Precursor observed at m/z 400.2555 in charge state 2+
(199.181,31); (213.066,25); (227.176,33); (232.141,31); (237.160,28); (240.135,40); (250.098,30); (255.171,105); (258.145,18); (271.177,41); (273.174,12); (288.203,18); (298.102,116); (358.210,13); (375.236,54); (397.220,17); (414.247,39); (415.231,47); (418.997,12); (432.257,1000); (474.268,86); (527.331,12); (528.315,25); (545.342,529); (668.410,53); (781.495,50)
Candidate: (ac)-LVLGSLR - 0.99
PTMs: acetylation on the N-terminus
Molecular formula: C36H66N10O10
Theoretical neutral mass: 798.4963 Da
Precursor mass error: +0.1 ppm
Intensity explained: 82%
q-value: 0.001
Source protein: Large ribosomal subunit protein uL2m (RML2, P32611)
Position in protein: 2-8
Observed mass: 798.496 Da
Order taken from the database: L1-V2, L6-R7
Fragment ions: y2 288.203 | y3 375.236 | y4 432.257 | y5 545.342 | y5^2 273.174 | b2 255.171 | y2-17 271.177 | y3-17 358.210 | y4-18 414.247 | y4-17 415.231 | y5-18 527.331 | y5-17 528.315 | b2-18 237.160 | a2 227.176 | int(LGS-18) 240.135 | int(LGS) 258.145

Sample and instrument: The specimen is from Saccharomyces cerevisiae. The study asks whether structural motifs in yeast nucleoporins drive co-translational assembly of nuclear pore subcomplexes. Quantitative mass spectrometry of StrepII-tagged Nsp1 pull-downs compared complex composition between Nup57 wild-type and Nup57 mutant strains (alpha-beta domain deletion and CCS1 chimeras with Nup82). Sample conditions: material: affinity pull-down eluate. Digestion of the proteins employed trypsin. Which instrument? Orbitrap Fusion Lumos. Note that fragments of known charge are reported as if singly charged.